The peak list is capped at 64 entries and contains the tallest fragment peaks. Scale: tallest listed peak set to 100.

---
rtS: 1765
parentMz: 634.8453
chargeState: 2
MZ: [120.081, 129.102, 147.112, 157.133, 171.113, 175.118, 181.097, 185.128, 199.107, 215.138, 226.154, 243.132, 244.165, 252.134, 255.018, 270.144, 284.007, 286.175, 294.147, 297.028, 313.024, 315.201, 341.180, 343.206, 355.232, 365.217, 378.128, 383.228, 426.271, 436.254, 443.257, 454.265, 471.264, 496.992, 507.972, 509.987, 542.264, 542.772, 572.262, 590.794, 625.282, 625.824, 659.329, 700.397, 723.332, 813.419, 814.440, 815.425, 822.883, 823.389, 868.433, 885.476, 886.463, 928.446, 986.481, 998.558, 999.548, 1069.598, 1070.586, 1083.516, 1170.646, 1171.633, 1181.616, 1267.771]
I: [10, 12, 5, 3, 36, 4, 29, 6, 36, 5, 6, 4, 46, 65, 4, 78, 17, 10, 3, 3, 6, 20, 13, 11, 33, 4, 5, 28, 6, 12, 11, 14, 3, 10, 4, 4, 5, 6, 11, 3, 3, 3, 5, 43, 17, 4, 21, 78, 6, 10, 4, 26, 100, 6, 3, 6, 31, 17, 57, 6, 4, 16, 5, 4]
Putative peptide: PTALAN(deam)GTVQAPK [0.99]
PTMs: deamidation on N6 | Chemical formula: C55H93N15O19 | Error: -0.9 ppm | Matched intensity: 74% | Bond coverage: 10 of 12 | Species: Homo sapiens | Observed mass: 1267.676 Da | Residues whose order the peaks leave open: G7-V9
Annotated peaks:
886.463  y9+
270.144  b3+
815.425  y8+
252.134  b3-H2O+
1070.586  y11+
244.165  y2+
700.397  y7+
171.113  a2+
199.107  b2+
355.232  a4+
999.548  y10+
181.097  b2-H2O+
383.228  b4+
315.201  y3+
1171.633  y12+
454.265  b5+
129.102  y1-H2O+
436.254  b5-H2O+
443.257  y4+
286.175  int TAL
226.154  y2-H2O+
426.271  a5+
185.128  int AL
147.112  y1+
365.217  b4-H2O+
157.133  int AL-CO

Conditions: Sample: Homo sapiens. Fragmentation = HCD.